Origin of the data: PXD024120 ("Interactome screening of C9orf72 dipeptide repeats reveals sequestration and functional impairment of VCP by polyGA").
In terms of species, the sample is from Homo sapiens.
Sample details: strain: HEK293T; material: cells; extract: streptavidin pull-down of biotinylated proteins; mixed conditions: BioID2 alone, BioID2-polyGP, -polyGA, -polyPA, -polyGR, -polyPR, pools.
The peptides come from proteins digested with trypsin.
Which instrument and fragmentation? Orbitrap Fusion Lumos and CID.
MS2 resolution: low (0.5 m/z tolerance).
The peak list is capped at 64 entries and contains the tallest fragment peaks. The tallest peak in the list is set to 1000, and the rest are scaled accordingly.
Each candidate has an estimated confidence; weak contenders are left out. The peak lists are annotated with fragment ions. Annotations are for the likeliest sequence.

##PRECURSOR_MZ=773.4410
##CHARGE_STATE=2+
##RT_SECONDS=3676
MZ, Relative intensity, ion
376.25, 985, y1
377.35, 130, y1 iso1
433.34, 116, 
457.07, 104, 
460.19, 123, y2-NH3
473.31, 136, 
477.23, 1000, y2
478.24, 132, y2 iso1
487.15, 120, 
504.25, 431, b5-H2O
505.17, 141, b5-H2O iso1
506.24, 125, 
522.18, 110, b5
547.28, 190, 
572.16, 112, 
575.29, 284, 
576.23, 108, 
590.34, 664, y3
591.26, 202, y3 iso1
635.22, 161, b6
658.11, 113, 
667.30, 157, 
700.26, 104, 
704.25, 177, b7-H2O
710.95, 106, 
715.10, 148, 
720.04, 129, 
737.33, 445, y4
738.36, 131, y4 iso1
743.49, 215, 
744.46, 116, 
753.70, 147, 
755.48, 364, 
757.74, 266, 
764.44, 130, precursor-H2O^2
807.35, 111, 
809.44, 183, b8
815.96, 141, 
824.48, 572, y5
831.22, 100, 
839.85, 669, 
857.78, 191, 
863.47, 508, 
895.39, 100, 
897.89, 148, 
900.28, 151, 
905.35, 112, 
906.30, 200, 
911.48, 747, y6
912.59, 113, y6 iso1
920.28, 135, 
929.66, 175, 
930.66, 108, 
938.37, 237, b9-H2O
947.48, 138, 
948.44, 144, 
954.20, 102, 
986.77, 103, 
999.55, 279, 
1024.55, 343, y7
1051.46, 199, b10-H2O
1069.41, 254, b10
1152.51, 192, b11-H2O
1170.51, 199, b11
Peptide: VYSTALSSFLTK(+229.16)
Reliability: very high, 99%
Mods: a TMT 6/10/11-plex tag on K12 | Molecular formula: C69[13C]4H117N14[15N]O21 | Precursor neutral mass: 1544.867 Da | Order taken from the database: V1-A5